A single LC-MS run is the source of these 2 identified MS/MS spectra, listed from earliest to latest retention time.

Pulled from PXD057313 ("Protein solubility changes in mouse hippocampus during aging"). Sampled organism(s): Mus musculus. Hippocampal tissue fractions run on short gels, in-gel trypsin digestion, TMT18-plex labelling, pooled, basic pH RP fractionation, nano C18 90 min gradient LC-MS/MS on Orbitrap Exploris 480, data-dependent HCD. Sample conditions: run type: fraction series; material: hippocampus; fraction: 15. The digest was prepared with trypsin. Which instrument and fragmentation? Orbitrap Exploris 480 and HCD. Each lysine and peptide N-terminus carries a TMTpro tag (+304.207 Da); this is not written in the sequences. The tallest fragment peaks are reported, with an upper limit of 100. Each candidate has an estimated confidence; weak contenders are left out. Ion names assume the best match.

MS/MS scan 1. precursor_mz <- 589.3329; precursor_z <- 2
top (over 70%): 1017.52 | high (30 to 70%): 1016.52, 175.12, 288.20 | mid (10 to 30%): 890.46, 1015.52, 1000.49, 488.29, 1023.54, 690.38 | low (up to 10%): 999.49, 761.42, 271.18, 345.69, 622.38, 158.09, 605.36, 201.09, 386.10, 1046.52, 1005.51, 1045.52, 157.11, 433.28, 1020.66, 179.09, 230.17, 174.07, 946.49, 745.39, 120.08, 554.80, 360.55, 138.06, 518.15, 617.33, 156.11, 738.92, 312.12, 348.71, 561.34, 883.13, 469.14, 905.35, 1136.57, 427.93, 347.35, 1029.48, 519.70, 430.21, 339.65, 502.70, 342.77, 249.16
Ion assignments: 175.12 y_1 | 288.20 y_2 | 890.46 b_5 | 488.29 y_4 | 690.38 b_3 | 761.42 b_4 | 271.18 y_2-NH3 | 158.09 y_1-NH3 | 157.11 y_1-H2O | 433.28 b_1 | 745.39 y_6 | 617.33 y_5 | 561.34 b_2
Putative IDs: {"QQEAELR": "85%", "another sequence or form": "15%"}

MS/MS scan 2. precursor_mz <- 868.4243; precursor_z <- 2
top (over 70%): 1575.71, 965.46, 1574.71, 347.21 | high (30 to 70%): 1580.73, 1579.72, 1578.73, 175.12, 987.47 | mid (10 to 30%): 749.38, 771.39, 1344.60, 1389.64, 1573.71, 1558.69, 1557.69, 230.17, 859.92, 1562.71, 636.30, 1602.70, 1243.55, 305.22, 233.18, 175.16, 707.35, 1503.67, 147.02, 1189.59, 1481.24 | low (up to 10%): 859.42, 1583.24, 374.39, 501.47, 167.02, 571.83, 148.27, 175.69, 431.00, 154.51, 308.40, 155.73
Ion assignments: 965.46 y_9 | 347.21 y_3 | 175.12 y_1 | 987.47 b_6 | 749.38 y_7 | 771.39 b_4 | 1344.60 y_12 | 1389.64 b_10 | 859.92 precursor-H2O(2+) M+1 | 636.30 y_6 | 1243.55 y_11 | 305.22 cleaved tag | 859.42 precursor-H2O(2+)
Putative IDs: {"STYDSEISSDATR": "95%"}